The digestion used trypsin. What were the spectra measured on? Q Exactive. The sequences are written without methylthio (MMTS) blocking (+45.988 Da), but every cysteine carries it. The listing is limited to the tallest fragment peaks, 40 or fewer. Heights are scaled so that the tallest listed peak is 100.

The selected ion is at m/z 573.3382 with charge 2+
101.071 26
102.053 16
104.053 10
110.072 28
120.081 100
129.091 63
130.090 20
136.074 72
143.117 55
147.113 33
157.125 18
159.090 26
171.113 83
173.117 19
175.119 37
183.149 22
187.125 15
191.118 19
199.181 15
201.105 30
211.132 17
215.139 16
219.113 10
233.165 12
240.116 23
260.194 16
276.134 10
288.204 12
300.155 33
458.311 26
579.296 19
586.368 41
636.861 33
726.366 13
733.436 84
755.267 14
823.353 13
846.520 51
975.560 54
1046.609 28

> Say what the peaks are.
ion	m/z
y(1) +R	175.119
y(2) +L	288.204
y(4) +GL	458.311
y(5) +Q	586.368
y(6) +F	733.436
y(7) +L	846.520
y(8) +E	975.560
y(9) +A	1046.609
b(2) +VA	171.113
b(3) +E	300.155
a(2)	143.117
int. FQ	276.134
imm Q	101.071
imm F	120.081

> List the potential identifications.
VAELFQGLLR - 99%

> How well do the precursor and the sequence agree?
Error +1.2 ppm vs. calculated m/z 573.3375.

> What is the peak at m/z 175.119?
The peak at m/z 175.119 is the ion y(1), which here means the last residue (R), charge 1+.

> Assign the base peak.
What appears at m/z 120.081 is imm F, namely the immonium ion of phenylalanine.